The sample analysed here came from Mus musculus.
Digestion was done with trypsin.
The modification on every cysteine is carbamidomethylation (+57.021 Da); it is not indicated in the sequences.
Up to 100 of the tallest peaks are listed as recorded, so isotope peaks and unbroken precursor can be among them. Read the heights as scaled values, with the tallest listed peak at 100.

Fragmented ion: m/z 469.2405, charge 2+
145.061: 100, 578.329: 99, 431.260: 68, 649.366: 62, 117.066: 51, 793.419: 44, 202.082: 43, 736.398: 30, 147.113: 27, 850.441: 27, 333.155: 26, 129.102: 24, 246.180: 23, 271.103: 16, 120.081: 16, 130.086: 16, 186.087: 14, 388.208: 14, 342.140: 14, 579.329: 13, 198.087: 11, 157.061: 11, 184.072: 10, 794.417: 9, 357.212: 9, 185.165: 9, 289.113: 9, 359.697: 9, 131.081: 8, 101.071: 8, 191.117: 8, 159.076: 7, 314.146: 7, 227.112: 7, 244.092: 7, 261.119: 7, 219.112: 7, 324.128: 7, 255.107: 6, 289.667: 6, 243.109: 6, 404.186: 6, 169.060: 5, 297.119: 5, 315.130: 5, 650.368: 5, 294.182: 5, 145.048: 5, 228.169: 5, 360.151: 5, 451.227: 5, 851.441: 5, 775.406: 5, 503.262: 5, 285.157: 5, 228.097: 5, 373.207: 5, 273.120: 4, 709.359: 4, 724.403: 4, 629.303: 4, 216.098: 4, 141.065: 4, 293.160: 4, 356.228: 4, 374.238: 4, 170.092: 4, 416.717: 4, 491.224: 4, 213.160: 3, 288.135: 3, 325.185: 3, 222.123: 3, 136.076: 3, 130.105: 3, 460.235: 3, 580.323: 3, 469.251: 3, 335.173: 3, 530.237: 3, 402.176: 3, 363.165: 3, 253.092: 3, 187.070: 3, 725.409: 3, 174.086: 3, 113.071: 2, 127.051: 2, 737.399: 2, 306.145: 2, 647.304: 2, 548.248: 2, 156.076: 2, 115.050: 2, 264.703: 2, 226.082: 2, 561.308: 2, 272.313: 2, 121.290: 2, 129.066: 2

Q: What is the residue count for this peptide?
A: It contains 10 residues.

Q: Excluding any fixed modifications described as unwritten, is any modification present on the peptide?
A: No reportable modification.

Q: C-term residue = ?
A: The residue is lysine (K).

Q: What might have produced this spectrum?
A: {"SGGSAFGQVK": "99%"}

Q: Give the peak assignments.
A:
mz,ion
147.113,y1+
246.180,y2+
374.238,y3+
431.260,y4+
578.329,y5+
289.667,y5++
649.366,y6+
325.185,y6++
736.398,y7+
793.419,y8+
850.441,y9+
145.061,b2+
202.082,b3+
289.113,b4+
360.151,b5+
129.102,y1-H2O+
130.086,y1-NH3+
228.169,y2-H2O+
356.228,y3-H2O+
357.212,y3-NH3+
561.308,y5-NH3+
359.697,y7-H2O++
775.406,y8-H2O+
388.208,y8-H2O++
416.717,y9-H2O++
127.051,b2-H2O+
184.072,b3-H2O+
271.103,b4-H2O+
342.140,b5-H2O+
117.066,a2+
174.086,a3+
261.119,a4+
460.235,prec-H2O++
115.050,GG internal
131.081,SA-CO internal
141.065,SA-H2O internal
159.076,SA internal
186.087,GQ internal
191.117,AF-CO internal
198.087,GSA-H2O internal
216.098,GSA internal
219.112,AF internal
273.120,GGSA internal
285.157,GQV internal
288.135,SAF-H2O internal
306.145,SAF internal
333.155,FGQ internal
363.165,GSAF internal
101.071,imm Q
120.081,imm F
130.105,y1-H2O+ M+1
579.329,y5+ M+1
650.368,y6+ M+1
737.399,y7+ M+1
794.417,y8+ M+1
851.441,y9+ M+1